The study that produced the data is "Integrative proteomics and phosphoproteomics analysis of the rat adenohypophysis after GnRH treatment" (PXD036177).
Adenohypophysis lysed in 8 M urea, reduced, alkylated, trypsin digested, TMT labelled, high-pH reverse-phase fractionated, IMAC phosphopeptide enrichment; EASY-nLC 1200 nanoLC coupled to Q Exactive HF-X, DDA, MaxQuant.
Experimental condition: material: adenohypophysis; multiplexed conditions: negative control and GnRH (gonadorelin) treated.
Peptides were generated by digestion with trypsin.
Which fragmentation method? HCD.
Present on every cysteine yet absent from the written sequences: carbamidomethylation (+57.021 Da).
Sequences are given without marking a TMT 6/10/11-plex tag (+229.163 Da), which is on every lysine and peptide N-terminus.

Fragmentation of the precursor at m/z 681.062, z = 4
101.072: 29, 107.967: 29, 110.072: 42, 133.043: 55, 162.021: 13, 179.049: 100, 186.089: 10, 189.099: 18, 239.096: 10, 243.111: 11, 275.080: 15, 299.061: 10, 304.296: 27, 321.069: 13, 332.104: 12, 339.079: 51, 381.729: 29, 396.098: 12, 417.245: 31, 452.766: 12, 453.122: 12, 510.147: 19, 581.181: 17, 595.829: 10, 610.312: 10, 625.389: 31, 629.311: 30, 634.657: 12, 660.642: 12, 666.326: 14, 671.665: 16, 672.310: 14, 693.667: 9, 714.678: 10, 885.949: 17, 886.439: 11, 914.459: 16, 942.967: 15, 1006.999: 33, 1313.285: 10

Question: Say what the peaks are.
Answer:
- y1, 179.049
- y2, 339.079
- y3, 396.098
- y4, 453.122
- y5, 510.147
- y6, 581.181
- b4, 625.389
- b5^2+, 381.729
- b6^2+, 417.245
- b7^2+, 452.766
- b10^2+, 595.829
- b16^2+, 885.949
- b17^2+, 914.459
- b18^2+, 942.967
- b19^2+, 1006.999
- b19^3+, 671.665
- y2-H2O, 321.069
- int(NA), 186.089
- int(NQ), 243.111
- int(GGC), 275.080
- int(GGGC), 332.104
- Q immonium, 101.072
- H immonium, 110.072
- C(cam) immonium, 133.043

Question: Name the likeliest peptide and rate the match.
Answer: IGPQHAATNASHGGNQGGQQAGGGCC (99%)

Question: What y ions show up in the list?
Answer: y1, y2, y3, y4, y5 and y6.